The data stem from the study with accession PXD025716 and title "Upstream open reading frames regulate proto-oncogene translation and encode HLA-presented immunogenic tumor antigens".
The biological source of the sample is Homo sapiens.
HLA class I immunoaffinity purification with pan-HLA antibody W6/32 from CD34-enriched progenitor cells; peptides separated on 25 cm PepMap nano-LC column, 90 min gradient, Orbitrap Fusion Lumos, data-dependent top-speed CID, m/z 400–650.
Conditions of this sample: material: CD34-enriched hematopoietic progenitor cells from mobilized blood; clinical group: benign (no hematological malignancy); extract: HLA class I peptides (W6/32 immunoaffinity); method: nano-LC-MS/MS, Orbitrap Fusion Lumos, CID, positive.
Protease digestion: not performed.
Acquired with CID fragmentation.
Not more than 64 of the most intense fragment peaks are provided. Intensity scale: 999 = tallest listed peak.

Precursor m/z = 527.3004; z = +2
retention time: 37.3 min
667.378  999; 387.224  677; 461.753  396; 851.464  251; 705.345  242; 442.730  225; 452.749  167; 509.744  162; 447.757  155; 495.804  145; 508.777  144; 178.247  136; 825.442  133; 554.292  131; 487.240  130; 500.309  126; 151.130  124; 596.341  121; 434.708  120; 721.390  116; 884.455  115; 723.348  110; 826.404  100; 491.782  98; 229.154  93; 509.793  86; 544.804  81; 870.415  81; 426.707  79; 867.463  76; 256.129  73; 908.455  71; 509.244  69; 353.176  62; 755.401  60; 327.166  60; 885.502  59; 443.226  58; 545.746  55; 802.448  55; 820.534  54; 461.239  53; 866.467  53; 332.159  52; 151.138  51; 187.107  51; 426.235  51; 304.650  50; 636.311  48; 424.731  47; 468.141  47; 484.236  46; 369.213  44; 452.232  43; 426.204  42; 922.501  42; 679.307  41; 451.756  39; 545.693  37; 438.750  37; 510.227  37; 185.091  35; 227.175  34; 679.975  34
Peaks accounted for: int PS = 185.091 | int PSA = 256.129 | y4-H2O = 369.213 | y4 = 387.224 | b8(2+) = 426.235 | b9-H2O(2+) = 452.749 | b9(2+) = 461.753 | y9(2+) = 491.782 | y5 = 500.309 | b5 = 554.292 | int PKQEL = 596.341 | b6 = 667.378 | b8 = 851.464 | y8 = 885.502 | b9 = 922.501
Matches:
  APKQELPSAL, probability 99%
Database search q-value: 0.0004; Source protein: Zinc finger protein 24 (ZNF24, P17028); Position in protein: 201-210; Organism: Homo sapiens; Observed mass: 1052.586 Da